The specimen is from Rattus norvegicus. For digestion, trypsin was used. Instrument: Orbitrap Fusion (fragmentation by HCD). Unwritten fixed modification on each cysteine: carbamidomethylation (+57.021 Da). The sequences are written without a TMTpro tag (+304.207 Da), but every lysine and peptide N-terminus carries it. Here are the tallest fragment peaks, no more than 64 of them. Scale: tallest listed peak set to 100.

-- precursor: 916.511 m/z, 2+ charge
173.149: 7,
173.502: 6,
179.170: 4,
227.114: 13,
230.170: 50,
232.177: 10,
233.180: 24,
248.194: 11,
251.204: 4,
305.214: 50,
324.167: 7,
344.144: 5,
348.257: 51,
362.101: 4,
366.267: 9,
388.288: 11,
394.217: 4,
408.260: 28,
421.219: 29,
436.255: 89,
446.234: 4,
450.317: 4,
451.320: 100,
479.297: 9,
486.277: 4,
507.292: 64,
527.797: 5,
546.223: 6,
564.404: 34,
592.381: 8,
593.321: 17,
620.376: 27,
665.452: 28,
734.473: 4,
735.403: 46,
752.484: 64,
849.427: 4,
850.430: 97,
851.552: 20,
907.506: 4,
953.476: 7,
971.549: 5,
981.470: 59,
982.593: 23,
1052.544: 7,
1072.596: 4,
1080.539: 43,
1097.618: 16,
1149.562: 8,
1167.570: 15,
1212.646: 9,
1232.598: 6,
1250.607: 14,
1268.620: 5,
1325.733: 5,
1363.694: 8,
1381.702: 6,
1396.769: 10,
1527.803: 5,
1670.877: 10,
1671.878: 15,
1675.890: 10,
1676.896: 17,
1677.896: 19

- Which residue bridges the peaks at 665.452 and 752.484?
  They sit 87.032 apart, and that matches serine (S) (residue mass 87.032).

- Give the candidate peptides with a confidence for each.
  MALDDMVSTLK [0.99]

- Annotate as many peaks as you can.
  305.214 → intact tag
344.144 → int(LDD)
362.101 → int(DDM)
408.260 → a1+
436.255 → b1+
451.320 → y1+
479.297 → a2+
507.292 → b2+
564.404 → y2+
592.381 → a3+
620.376 → b3+
665.452 → y3+
734.473 → y4-H2O+
735.403 → b4+
752.484 → y4+
850.430 → b5+
851.552 → y5+
907.506 → p-H2O++
953.476 → a6+
981.470 → b6+
982.593 → y6+
1052.544 → a7+
1080.539 → b7+
1097.618 → y7+
1149.562 → b8-H2O+
1167.570 → b8+
1212.646 → y8+
1250.607 → b9-H2O+
1268.620 → b9+
1325.733 → y9+
1363.694 → b10-H2O+
1381.702 → b10+
1396.769 → y10+

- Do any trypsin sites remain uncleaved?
  No.

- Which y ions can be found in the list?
  y1, y2, y3, y4, y5, y6, y7, y8, y9 and y10.